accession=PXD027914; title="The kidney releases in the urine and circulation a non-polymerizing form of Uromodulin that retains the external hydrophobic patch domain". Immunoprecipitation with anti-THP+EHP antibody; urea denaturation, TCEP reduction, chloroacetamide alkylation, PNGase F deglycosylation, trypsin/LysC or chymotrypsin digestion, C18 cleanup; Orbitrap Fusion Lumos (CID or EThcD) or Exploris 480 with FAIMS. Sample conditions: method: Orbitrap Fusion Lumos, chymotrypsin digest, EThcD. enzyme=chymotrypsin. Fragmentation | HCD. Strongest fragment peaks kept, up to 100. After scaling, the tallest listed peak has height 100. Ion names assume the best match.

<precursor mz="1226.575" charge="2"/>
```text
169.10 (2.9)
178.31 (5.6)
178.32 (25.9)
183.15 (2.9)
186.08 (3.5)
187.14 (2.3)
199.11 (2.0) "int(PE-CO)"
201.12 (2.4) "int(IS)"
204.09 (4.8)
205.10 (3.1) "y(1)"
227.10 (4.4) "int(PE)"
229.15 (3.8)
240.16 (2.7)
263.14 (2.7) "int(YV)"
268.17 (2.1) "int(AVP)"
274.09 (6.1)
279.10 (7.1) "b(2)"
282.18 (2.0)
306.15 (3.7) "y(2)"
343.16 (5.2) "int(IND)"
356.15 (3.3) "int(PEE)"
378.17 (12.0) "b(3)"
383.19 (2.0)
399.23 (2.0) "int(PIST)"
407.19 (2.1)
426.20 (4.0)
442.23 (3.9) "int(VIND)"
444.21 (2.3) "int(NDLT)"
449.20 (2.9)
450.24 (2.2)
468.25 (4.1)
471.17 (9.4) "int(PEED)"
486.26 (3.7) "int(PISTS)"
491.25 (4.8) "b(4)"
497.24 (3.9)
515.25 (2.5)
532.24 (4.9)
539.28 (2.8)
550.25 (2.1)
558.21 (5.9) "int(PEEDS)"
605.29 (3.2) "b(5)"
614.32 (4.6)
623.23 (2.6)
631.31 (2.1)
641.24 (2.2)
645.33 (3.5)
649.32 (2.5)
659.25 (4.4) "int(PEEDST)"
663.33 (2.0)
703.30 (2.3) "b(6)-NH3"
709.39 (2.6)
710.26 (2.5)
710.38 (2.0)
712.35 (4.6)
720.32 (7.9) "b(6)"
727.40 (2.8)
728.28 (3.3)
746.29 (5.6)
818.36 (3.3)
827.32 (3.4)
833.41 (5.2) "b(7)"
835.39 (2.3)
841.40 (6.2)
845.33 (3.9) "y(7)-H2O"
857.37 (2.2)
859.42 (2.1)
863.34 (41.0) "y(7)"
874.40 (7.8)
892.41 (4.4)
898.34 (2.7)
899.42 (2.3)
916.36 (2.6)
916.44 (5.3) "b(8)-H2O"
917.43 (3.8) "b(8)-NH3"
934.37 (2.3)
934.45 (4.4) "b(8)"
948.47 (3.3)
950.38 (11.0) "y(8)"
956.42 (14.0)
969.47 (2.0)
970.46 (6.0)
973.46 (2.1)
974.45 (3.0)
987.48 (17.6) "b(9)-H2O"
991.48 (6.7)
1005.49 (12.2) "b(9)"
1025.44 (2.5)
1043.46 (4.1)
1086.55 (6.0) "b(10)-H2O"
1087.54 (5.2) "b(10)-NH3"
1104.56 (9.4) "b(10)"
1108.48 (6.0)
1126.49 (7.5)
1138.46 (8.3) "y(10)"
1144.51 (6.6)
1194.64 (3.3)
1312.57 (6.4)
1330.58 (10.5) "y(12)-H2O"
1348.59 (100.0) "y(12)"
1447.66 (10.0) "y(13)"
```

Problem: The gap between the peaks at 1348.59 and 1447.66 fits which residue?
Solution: The spacing of 99.07 matches valine (V), whose residue mass is 99.07.

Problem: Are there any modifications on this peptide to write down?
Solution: Modifications to report: none.

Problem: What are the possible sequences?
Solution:
- DYVINDLTAVPISTSPEEDSTW, probability 99%

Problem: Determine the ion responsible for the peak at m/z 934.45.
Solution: The ion b(8) accounts for m/z 934.45: the first 8 residues (DYVINDLT), charge 1+.

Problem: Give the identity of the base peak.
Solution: Ion y(12) is the peak at m/z 1348.59: the last 12 residues (PISTSPEEDSTW), charge 1+.

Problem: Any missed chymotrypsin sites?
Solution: Number missed: 2, directly after Y2 and L7.